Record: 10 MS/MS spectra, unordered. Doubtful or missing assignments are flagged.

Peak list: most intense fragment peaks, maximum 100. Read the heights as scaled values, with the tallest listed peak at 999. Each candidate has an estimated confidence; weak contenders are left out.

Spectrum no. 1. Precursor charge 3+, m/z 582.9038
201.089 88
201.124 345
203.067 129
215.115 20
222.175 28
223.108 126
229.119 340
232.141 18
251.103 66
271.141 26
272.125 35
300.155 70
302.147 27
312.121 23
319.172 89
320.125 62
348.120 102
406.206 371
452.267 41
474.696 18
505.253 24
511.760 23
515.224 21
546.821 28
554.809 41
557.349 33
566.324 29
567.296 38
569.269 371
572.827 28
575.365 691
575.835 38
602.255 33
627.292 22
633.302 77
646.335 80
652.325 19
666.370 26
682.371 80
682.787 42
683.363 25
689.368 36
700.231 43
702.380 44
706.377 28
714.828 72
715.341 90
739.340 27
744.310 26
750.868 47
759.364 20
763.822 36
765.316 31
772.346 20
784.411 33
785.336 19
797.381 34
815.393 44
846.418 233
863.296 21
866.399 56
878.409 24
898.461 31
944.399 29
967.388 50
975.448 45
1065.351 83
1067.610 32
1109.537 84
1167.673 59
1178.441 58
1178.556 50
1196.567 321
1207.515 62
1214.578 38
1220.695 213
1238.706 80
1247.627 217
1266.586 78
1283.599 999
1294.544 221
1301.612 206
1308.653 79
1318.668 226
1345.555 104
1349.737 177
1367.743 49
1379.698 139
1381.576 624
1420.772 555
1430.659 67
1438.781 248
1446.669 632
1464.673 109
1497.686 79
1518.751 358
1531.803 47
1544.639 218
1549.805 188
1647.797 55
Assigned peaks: 232.141 is y2, 319.172 is y3, 406.206 is y4, 569.269 is y5, 797.381 is y7, 1207.515 is y10, 1294.544 is y11, 1381.576 is y12, 1544.639 is y13, 203.067 is b2, 1065.351 is b9, 1178.441 is b10, 215.115 is y2-NH3, 302.147 is y3-NH3, 866.399 is y8-H3PO4, 511.760 is y9-H3PO4²⁺, 1109.537 is y10-H3PO4, 1196.567 is y11-H3PO4, 1283.599 is y12-H3PO4, 1446.669 is y13-H3PO4, 763.822 is y13-H2O²⁺, 348.120 is b3-H2O, 765.316 is b7-H2O, 201.124 is int(DL-CO), 223.108 is int(SY-CO), 229.119 is int(DL), 251.103 is int(SY)
Best hit: DSYSSSRS[Phospho]DLYSSGR (possible); DSYSSS[Phospho]RSDLYSSGR (unlikely); DSYS[Phospho]SSRSDLYSSGR (unlikely); DSYSS[Phospho]SRSDLYSSGR (unlikely)
Localization is not certain.
From protein: RNA-binding motif protein, X chromosome (RBMX, P38159); Position in protein: 325-339

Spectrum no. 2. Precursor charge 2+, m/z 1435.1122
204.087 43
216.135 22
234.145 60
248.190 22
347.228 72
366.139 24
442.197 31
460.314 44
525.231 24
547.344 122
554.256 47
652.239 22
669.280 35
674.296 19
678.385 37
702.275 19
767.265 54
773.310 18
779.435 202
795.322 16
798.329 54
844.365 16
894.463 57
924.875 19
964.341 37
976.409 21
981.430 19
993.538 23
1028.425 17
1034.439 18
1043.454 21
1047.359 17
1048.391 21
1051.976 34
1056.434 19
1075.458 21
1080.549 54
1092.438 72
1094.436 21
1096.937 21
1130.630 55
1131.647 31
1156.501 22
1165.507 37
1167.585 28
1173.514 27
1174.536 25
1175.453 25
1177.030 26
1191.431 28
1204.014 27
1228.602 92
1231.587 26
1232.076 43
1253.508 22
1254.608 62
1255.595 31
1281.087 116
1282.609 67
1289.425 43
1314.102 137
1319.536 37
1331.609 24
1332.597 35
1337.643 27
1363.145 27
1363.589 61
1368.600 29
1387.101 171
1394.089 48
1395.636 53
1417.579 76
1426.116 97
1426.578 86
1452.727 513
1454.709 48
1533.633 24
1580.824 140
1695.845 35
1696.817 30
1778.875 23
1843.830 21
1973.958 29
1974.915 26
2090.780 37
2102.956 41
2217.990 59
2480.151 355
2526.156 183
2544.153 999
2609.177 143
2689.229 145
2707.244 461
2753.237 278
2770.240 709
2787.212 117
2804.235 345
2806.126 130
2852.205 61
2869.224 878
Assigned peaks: 234.145 is y2, 347.228 is y3, 460.314 is y4, 547.344 is y5, 678.385 is y6, 779.435 is y7, 894.463 is y8, 993.538 is y9, 1080.549 is y10, 1167.585 is y11, 1254.608 is y12, 1452.727 is y14, 1580.824 is y15, 1695.845 is y16, 1973.958 is y18, 2102.956 is y19, 1051.976 is y19²⁺, 2217.990 is y20, 1173.514 is y21²⁺, 2544.153 is y23, 652.239 is b6, 767.265 is b7, 1289.425 is b11, 2090.780 is b19, 216.135 is y2-H2O, 1337.643 is y13-H2O, 1043.454 is y19-NH3²⁺, 2480.151 is y23-CH4SO, 2526.156 is y23-H2O, 1314.102 is y24-H3PO4²⁺, 554.256 is b6-H3PO4, 669.280 is b7-H3PO4, 798.329 is b8-H3PO4, 1191.431 is b11-H3PO4, 1319.536 is b12-H3PO4, 1253.508 is b23-NH3²⁺, 1426.116 is precursor-H2O²⁺, 1426.578 is precursor-NH3²⁺, 2869.224 is precursor, 442.197 is int(PTQD)
Best hit: SGT[Phospho]PTQDEM[Oxidation]MDKPTSSSVDTMSLLSK (possible); S[Phospho]GTPTQDEM[Oxidation]MDKPTSSSVDTMSLLSK (unlikely); S[Phospho]GTPTQDEMM[Oxidation]DKPTSSSVDTMSLLSK (unlikely)
Localization is not certain.
From protein: Regulation of nuclear pre-mRNA domain-containing protein 2 (RPRD2, Q5VT52); Position in protein: 730-755

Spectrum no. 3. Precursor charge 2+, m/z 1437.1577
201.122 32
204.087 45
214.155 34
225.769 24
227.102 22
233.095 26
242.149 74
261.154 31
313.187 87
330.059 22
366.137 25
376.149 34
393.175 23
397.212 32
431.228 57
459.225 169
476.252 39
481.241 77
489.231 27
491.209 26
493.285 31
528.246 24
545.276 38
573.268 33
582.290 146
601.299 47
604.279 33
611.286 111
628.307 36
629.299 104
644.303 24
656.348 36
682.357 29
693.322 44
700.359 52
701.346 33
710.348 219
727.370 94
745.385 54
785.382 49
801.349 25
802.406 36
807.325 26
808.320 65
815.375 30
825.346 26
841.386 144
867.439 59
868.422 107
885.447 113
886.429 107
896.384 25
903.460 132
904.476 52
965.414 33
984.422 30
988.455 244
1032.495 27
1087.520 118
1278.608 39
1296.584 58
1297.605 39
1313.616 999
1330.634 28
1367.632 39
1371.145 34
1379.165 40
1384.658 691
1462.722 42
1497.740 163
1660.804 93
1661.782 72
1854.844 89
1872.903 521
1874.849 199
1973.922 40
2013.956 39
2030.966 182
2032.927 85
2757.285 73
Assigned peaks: 261.154 is y2, 481.241 is y4, 582.290 is y5, 710.348 is y6, 841.386 is y7, 988.455 is y8, 1087.520 is y9, 1313.616 is y11, 1384.658 is y12, 1497.740 is y13, 1660.804 is y14, 1872.903 is y16, 1973.922 is y17, 2030.966 is y18, 242.149 is b2, 313.187 is b3, 476.252 is b4, 2032.927 is b18, 693.322 is y6-NH3, 1296.584 is y11-NH3, 1367.632 is y12-NH3, 459.225 is b4-NH3, 545.276 is b5-H3PO4, 745.385 is b7-H3PO4, 825.346 is b7-H2O, 802.406 is b8-H3PO4, 903.460 is b9-H3PO4, 1278.608 is b12-H3PO4, 1462.722 is b14-H3PO4, 214.155 is a2, 201.122 is int(TV), 227.102 is int(PE), 376.149 is int(PDY), 489.231 is int(PDYI), 604.279 is int(PEVFM)
Best hit: QLAYS[Phospho]TVGTPDYIAPEVFMQTGYNK (likely); QLAYST[Phospho]VGTPDYIAPEVFMQTGYNK (unlikely)
Localization is not certain.
From protein: Serine/threonine-protein kinase 38-like (STK38L, Q9Y2H1); Position in protein: 278-302

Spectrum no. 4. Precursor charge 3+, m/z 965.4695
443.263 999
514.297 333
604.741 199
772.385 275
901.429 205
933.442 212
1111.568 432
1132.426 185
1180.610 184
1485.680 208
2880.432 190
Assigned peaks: 443.263 is y4, 514.297 is y5, 772.385 is y7, 901.429 is y8, 1111.568 is y10
Best hit: LSAQGQAISVVGSLSSMS[Phospho]PLEEEAPQAK (possible); LSAQGQAISVVGSLSS[Phospho]MSPLEEEAPQAK (unlikely); LSAQGQAISVVGSLS[Phospho]SMSPLEEEAPQAK (unlikely)
Localization is not certain.

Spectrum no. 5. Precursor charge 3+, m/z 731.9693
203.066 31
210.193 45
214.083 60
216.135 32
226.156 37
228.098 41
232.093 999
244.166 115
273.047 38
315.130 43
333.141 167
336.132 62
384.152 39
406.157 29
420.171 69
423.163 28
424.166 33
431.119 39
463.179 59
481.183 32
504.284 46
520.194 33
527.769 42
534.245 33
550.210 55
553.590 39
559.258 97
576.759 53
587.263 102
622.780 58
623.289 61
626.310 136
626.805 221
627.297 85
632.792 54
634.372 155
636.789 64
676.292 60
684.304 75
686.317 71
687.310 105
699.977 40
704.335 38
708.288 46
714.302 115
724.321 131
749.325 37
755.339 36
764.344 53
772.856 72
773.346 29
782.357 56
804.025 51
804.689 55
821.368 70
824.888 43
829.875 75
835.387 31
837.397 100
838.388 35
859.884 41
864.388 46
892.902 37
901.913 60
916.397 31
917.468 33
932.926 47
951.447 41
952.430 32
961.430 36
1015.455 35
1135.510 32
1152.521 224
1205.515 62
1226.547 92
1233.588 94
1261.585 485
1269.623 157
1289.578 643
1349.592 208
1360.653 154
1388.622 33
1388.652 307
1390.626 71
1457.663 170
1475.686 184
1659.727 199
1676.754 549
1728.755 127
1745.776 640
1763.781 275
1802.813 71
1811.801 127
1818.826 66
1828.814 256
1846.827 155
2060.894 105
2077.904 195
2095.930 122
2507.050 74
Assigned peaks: 273.047 is y2, 431.119 is y4, 587.263 is b5, 724.321 is b6, 837.397 is b7, 951.447 is b8, 1152.521 is b10, 576.759 is b10²⁺, 1289.578 is b11, 1388.652 is b12, 1475.686 is b13, 1676.754 is b15, 1763.781 is b16, 932.926 is b17²⁺, 961.430 is b18²⁺, 232.093 is y3-H3PO4, 333.141 is y4-H3PO4, 420.171 is y5-H3PO4, 708.288 is y8-H3PO4, 755.339 is y15-H3PO4²⁺, 1135.510 is b10-NH3, 636.789 is b11-NH3²⁺, 686.317 is b12-NH3²⁺, 1457.663 is b13-H2O, 772.856 is b14-H2O²⁺, 773.346 is b14-NH3²⁺, 1659.727 is b15-NH3, 829.875 is b15-H2O²⁺, 1745.776 is b16-H2O, 1846.827 is b17-H2O, 952.430 is b18-H2O²⁺, 1261.585 is a11, 1360.653 is a12
Best hit: TSFNHHINSNHVSSNSTGS[Phospho]S (possible); TSFNHHINSNHVSSNSTGSS[Phospho] (possible)
Localization is not certain.
From protein: G protein-coupled receptor kinase 5 (GRK5, P34947); Position in protein: 571-590

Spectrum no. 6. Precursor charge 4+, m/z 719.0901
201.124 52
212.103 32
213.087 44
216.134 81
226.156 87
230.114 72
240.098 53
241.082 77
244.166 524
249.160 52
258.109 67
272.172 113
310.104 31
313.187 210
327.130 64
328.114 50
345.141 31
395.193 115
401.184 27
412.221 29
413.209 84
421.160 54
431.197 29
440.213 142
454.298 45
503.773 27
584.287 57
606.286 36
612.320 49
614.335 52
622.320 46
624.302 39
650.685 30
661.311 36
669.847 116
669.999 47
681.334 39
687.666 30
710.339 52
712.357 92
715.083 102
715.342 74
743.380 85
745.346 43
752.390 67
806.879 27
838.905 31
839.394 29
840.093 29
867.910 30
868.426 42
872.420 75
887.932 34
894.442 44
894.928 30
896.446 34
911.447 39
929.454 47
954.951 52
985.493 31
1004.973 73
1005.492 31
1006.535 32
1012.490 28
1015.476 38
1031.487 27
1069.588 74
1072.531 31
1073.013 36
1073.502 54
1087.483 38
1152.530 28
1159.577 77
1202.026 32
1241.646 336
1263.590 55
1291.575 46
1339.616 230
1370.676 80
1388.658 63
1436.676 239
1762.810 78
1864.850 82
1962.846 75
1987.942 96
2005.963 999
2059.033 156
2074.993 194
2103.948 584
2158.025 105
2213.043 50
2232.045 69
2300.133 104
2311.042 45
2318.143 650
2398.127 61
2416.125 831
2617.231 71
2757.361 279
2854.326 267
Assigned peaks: 244.166 is y2, 454.298 is y4, 614.335 is y5, 743.380 is y6, 872.420 is y7, 985.493 is y8, 1072.531 is y9, 2103.948 is y18, 2232.045 is y19, 2416.125 is y21, 258.109 is b2, 345.141 is b3, 226.156 is y2-H2O, 911.447 is y16-H3PO4²⁺, 954.951 is y17-H3PO4²⁺, 2005.963 is y18-H3PO4, 2318.143 is y21-H3PO4, 2398.127 is y21-H2O, 1159.577 is y21-H3PO4²⁺, 240.098 is b2-H2O, 241.082 is b2-NH3, 327.130 is b3-H2O, 328.114 is b3-NH3, 440.213 is b4-H2O, 624.302 is b6-H2O, 752.390 is b7-H2O, 1202.026 is b21-NH3²⁺, 230.114 is a2, 201.124 is int(SI), 216.134 is int(SK), 313.187 is int(PSK), 681.334 is int(PSQDRP)
Best hit: QESIPSKPSQDRPPSS[Phospho]SLEEC[Carbamidomethyl]PIPK (possible); QESIPSKPSQDRPPS[Phospho]SSLEEC[Carbamidomethyl]PIPK (unlikely); QESIPSKPSQDRPPSSS[Phospho]LEEC[Carbamidomethyl]PIPK (unlikely); QESIPSKPS[Phospho]QDRPPSSSLEEC[Carbamidomethyl]PIPK (unlikely)
Localization is not certain.
From protein: Guanine nucleotide exchange protein SMCR8 (SMCR8, Q8TEV9); Position in protein: 386-410

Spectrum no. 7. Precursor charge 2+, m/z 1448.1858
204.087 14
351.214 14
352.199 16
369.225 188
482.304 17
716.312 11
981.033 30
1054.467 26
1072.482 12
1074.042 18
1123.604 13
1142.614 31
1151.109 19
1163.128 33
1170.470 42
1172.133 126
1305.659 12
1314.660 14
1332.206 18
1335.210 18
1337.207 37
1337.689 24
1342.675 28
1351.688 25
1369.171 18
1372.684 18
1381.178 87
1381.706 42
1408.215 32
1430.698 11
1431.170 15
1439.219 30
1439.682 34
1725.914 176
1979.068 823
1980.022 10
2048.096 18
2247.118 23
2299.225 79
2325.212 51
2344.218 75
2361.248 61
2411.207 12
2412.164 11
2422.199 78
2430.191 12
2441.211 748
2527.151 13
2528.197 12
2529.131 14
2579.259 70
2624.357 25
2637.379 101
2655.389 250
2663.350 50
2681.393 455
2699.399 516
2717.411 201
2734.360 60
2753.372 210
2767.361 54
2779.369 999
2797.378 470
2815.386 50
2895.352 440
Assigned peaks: 369.225 is y3, 482.304 is y4, 1142.614 is y11, 1725.914 is y18, 1979.068 is y20, 2247.118 is y22, 2441.211 is y24, 1170.470 is b10, 2527.151 is b25, 351.214 is y3-H2O, 352.199 is y3-NH3, 981.033 is y20-H2O²⁺, 2048.096 is y21-H3PO4, 1123.604 is y23-H3PO4²⁺, 1172.133 is y24-H3PO4²⁺, 1072.482 is b10-H3PO4, 1439.682 is precursor-NH3²⁺, 2895.352 is precursor, 716.312 is int(PPTS[Phospho]PR)
Best hit: TVSS[Phospho]PPTS[Phospho]PRPGSAATVSASTSNIIPPR (possible); T[Phospho]VSSPPTS[Phospho]PRPGSAATVSASTSNIIPPR (unlikely); T[Phospho]VSS[Phospho]PPTSPRPGSAATVSASTSNIIPPR (unlikely)
Localization is not certain.

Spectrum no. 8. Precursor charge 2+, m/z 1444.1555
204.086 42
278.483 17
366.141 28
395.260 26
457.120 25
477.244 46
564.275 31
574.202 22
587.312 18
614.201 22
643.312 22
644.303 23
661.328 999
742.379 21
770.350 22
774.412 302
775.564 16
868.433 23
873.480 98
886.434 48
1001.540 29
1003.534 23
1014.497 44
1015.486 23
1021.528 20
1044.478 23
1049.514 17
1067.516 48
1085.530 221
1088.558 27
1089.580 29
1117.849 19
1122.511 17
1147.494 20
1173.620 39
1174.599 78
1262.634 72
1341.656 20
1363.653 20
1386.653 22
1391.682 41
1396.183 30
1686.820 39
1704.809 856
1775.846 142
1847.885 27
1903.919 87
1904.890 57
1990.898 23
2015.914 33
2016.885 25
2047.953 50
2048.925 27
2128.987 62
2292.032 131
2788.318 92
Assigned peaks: 477.244 is y4, 564.275 is y5, 661.328 is y6, 774.412 is y7, 873.480 is y8, 1001.540 is y9, 1262.634 is y12, 1391.682 is y13, 1704.809 is y16, 1775.846 is y17, 1903.919 is y19, 2047.953 is y21, 2292.032 is y23, 643.312 is y6-H2O, 644.303 is y6-NH3, 1015.486 is y21-H2O²⁺, 742.379 is b7-H3PO4, 886.434 is b9-H3PO4, 1014.497 is b11-H3PO4, 1085.530 is b12-H3PO4, 2015.914 is b21-H3PO4
Best hit: ITTLS[Phospho]PM[Oxidation]GSGAAPSEESSSQVLPSSSQR (likely); ITT[Phospho]LSPM[Oxidation]GSGAAPSEESSSQVLPSSSQR (unlikely); IT[Phospho]TLSPM[Oxidation]GSGAAPSEESSSQVLPSSSQR (unlikely)
Localization is not certain.
From protein: KAT8 regulatory NSL complex subunit 3 (KANSL3, Q9P2N6); Position in protein: 872-899

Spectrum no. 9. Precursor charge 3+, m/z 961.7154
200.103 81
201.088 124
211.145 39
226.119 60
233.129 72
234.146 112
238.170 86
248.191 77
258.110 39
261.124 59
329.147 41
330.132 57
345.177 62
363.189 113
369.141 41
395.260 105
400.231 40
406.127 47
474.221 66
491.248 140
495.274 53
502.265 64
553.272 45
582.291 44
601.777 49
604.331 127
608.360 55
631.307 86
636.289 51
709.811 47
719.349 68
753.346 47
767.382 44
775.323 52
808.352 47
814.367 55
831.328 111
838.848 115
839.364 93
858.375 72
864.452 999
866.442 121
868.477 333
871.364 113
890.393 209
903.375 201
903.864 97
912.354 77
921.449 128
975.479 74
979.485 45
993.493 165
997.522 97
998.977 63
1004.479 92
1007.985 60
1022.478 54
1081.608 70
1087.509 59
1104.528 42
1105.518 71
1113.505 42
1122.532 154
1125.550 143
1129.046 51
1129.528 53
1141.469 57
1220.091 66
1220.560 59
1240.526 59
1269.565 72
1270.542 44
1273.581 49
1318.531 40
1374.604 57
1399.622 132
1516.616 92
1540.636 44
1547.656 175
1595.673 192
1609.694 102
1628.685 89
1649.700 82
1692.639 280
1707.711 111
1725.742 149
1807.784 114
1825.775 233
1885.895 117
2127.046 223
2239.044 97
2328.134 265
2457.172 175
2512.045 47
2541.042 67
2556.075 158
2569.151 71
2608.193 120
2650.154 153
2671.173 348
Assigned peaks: 234.146 is y2, 363.189 is y3, 491.248 is y4, 604.331 is y5, 864.452 is y7, 993.493 is y8, 1122.532 is y9, 1269.565 is y10, 211.145 is b2, 582.291 is b5, 719.349 is b6, 921.449 is b8, 1022.478 is b9, 1318.531 is b11, 345.177 is y3-H2O, 474.221 is y4-NH3, 975.479 is y8-H2O, 1104.528 is y9-H2O, 1004.479 is b9-H2O, 1105.518 is b10-H3PO4, 553.272 is b10-H3PO4²⁺, 1220.560 is b11-H3PO4, 1516.616 is b13-H3PO4, 406.127 is int(EM[Oxidation]E), 502.265 is int(PYLQ), 631.307 is int(PYLQE)
Best hit: LPQQDHTTTT[Phospho]DS[Phospho]EM[Oxidation]EEPYLQESK (possible); LPQQDHTTT[Phospho]TDS[Phospho]EM[Oxidation]EEPYLQESK (possible)
Localization is not certain.
From protein: Polyhomeotic-like protein 2 (PHC2, Q8IXK0); Position in protein: 610-632

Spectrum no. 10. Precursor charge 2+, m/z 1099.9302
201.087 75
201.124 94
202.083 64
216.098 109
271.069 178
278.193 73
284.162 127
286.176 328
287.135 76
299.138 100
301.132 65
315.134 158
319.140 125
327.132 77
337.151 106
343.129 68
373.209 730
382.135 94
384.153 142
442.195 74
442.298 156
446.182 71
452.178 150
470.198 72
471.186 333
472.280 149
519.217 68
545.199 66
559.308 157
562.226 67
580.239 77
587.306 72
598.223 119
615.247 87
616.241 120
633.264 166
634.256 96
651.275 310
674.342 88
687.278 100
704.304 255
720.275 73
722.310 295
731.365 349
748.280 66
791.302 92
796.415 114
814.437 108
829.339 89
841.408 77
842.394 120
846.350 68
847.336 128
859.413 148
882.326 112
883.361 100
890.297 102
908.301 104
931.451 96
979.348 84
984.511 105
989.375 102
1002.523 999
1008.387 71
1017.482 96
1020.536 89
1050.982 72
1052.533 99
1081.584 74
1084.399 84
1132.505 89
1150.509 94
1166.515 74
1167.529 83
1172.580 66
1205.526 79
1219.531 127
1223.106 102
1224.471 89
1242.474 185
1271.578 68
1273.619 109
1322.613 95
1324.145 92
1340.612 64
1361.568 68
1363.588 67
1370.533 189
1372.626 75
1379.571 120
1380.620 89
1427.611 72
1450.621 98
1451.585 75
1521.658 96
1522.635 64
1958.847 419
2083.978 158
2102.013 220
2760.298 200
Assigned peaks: 271.069 is y2, 384.153 is y3, 471.186 is y4, 829.339 is y8, 202.083 is b3, 452.178 is b5, 580.239 is b6, 651.275 is b7, 722.310 is b8, 1084.399 is b11, 1242.474 is b13, 1370.533 is b14, 286.176 is y3-H3PO4, 373.209 is y4-H3PO4, 472.280 is y5-H3PO4, 587.306 is y6-H3PO4, 674.342 is y7-H3PO4, 731.365 is y8-H3PO4, 859.413 is y9-H3PO4, 1017.482 is y11-H3PO4, 1132.505 is y12-H3PO4, 1219.531 is y13-H3PO4, 1379.571 is y14-H3PO4, 1450.621 is y15-H3PO4, 1521.658 is y16-H3PO4, 562.226 is b6-H2O, 633.264 is b7-H2O, 634.256 is b7-NH3, 704.304 is b8-H2O, 1224.471 is b13-H2O, 201.124 is int(SL), 216.098 is int(SQ), 287.135 is int(SQA), 382.135 is int(SLT[Phospho])
Best hit: GGSYSQAAC[Carbamidomethyl]SDSAQGSDVSLT[Phospho]A (confident)
Formula: C83H132N25O41PS; Mass error: -0.6 ppm; Bonds covered: 11 of 21; From protein: HLA class I histocompatibility antigen, B alpha chain (HLA-B, P01889); Position in protein: 341-362

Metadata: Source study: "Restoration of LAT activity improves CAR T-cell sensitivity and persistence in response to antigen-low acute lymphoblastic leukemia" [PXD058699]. Source species: Homo sapiens. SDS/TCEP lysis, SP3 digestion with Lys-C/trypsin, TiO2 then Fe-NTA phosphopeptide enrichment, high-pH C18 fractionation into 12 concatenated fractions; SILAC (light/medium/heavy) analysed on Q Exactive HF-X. Digestion: trypsin. The instrument in this experiment was Q Exactive HF-X. Note that fragments of known charge are reported as if singly charged.